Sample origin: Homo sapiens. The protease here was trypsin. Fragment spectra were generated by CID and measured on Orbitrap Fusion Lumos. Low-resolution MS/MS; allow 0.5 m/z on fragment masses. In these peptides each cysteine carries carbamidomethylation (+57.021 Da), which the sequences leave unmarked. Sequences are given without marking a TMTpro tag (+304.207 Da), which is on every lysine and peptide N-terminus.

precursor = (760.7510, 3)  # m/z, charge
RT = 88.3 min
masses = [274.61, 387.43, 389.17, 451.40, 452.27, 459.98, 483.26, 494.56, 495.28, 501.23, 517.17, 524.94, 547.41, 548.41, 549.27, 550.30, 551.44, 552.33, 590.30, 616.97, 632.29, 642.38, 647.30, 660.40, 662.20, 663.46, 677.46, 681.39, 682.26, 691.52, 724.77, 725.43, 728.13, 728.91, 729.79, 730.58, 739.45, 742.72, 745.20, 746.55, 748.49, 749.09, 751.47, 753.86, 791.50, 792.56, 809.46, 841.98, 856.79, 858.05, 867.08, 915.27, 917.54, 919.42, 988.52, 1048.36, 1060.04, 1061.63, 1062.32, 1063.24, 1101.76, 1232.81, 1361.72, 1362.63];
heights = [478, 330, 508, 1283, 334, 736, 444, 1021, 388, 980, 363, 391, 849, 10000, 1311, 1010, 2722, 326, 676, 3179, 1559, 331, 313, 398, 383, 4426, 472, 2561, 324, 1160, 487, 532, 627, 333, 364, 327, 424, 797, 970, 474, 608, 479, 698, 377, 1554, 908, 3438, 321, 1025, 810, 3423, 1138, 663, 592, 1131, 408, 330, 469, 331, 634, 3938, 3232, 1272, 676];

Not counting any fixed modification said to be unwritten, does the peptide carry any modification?
No reportable modification.

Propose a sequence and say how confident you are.
LLEQEALMEQQDPK, high, 99%

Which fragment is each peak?
mz,ion
451.40,y1
548.41,y2
663.46,y3
791.50,y4
919.42,y5
524.94,y6²⁺
590.30,y7²⁺
660.40,b3
917.54,b5
988.52,b6
1101.76,b7
551.44,b7²⁺
1232.81,b8
616.97,b8²⁺
1361.72,b9
681.39,b9²⁺
745.20,b10²⁺
809.46,b11²⁺
867.08,b12²⁺
915.27,b13²⁺
642.38,b3-H2O
858.05,b12-H2O²⁺
452.27,y1 isotope
549.27,y2 isotope
792.56,y4 isotope
1362.63,b9 isotope